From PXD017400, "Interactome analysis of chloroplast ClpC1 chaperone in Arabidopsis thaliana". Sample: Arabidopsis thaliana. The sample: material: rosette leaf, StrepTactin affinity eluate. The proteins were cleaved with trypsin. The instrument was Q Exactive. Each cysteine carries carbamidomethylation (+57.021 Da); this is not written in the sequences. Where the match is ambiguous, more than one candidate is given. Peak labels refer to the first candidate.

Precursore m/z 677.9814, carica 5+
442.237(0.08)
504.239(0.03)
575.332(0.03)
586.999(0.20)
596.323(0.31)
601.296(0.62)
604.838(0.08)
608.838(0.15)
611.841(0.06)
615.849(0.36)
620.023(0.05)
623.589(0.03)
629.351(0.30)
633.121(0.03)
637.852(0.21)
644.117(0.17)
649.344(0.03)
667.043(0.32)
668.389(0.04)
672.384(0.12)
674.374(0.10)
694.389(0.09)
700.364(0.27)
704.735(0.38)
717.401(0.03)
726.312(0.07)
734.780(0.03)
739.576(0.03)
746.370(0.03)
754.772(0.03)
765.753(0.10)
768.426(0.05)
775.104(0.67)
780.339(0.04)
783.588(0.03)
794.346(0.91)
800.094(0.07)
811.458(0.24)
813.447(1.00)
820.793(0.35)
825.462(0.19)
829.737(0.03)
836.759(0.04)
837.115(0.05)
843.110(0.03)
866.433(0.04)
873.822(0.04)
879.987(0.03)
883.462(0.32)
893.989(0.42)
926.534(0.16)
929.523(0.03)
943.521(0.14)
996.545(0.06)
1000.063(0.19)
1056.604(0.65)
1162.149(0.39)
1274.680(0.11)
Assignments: 442.237 is b7++ | 504.239 is y4 | 575.332 is int(PNHIL) | 596.323 is b14+++ | 601.296 is y5 | 629.351 is b15+++ | 637.852 is y11++ | 667.043 is b16+++ | 674.374 is y17+++ | 694.389 is y12++ | 700.364 is y6 | 704.735 is b17+++ | 754.772 is y19+++ | 768.426 is b6 | 775.104 is b19+++ | 813.447 is y7 | 820.793 is b20+++ | 825.462 is b13++ | 866.433 is b7-NH3 | 883.462 is b7 | 893.989 is b14++ | 926.534 is y8 | 943.521 is b15++ | 996.545 is b8 | 1000.063 is b16++ | 1056.604 is b17++ | 1162.149 is b19++ | 1274.680 is y11
Best match: LQRQLEDLQIQRQHVIIPNHILVPEAER
ID confidence: 99%
Molecular formula: C149H249N47O43; Calculated monoisotopic mass: 3384.8742 Da; Share of listed intensity explained: 71%; Cleavages seen: 16 of 27; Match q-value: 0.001; Precursor neutral mass: 3384.871 Da; Stretches of unproven order: L1-E6, I10-Q11, R12-Q13, P18-N19, E25-R28